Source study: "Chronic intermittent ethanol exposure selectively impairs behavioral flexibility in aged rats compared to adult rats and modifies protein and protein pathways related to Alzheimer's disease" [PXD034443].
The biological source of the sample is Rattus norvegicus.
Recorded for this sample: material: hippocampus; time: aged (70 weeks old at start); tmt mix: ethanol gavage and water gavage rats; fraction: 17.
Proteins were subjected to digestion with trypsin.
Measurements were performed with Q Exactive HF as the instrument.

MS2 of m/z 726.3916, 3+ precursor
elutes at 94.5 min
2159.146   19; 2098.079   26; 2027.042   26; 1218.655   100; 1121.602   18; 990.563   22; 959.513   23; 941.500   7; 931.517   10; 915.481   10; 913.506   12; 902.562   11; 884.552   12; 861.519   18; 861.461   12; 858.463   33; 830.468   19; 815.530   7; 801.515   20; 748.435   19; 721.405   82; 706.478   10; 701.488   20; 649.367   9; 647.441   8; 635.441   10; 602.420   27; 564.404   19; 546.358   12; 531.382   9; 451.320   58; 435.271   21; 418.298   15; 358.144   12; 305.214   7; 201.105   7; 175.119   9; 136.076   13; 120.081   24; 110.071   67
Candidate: [TMTpro]-TVTDHTPMEIVVDIFR
Chance of being right: 99%
Close rivals: none
Modified residues: a TMTpro tag on the N-terminus
Molecular formula: C91[13C]7H158N22[15N]2O29S
Calculated mass: 2176.1523 Da
Error: +0.3 ppm
Matched intensity: 58%
Source protein: H(+)/Cl(-) exchange transporter 3 (Clcn3, P51792)
Location: 761-776
Organism: Rattus norvegicus
Precursor neutral mass: 2176.153 Da
Cleavage: one end was not made by the enzyme
Ion assignments:
110.07 Imm-H
120.08 Imm-F
175.12 y1
305.21 whole tag
358.14 int(PME)
435.27 y3
649.37 y5
721.41 b4
748.44 y6
830.47 a5
858.46 b5
861.52 y7
931.52 a6
941.50 b6-H2O
959.51 b6
990.56 y8
1121.60 y9
1218.66 y10